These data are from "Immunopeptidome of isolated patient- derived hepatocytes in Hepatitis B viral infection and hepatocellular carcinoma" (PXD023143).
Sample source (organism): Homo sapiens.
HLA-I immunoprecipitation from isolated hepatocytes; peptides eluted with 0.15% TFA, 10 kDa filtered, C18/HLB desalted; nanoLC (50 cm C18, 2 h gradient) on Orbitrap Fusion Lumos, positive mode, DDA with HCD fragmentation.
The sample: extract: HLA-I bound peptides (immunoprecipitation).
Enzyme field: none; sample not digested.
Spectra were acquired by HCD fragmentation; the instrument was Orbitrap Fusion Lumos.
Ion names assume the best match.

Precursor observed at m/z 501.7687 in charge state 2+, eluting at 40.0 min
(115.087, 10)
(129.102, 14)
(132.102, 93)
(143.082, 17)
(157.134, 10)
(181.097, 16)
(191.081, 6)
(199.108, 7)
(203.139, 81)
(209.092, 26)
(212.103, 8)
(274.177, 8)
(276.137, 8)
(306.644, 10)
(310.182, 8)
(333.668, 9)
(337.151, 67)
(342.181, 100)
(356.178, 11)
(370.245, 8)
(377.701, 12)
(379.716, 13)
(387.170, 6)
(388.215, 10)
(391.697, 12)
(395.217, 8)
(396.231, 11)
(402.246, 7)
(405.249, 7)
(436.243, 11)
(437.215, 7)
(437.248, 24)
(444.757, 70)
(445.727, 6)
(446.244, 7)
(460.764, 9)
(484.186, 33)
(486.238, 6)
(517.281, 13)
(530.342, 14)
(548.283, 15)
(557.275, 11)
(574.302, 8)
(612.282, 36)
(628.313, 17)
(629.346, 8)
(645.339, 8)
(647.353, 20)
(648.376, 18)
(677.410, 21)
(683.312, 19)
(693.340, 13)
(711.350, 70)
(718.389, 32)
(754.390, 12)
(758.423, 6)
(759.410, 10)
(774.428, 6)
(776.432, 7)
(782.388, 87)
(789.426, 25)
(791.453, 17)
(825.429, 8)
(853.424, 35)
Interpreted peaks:
115.087,internal AA-CO
132.102,y1
143.082,internal AA
199.108,a2
203.139,y2
209.092,b2-H2O
274.177,y3
276.137,internal M[+15.9949]K
306.644,b5-H2O++
337.151,b3-H2O
356.178,b6-H2O++
370.245,internal KVAA
391.697,b7-H2O++
405.249,y8-CH4SO++
437.248,y8++
446.244,internal M[+15.9949]KVA
484.186,b4-H2O
612.282,b5-H2O
648.376,y6
711.350,b6-H2O
759.410,y7-NH3
776.432,y7
782.388,b7-H2O
853.424,b8-H2O
What it could be:
1. EPQM[+15.9949]KVAAL - 99%
PTMs: oxidation on M4 | Elemental formula: C43H75N11O14S | Theoretical neutral mass: 1001.5216 Da | Precursor mass error: +1.3 ppm | Cleavages seen: 6 of 8 | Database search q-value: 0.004 | Observed mass: 1001.523 Da | Order taken from the database: M4-V6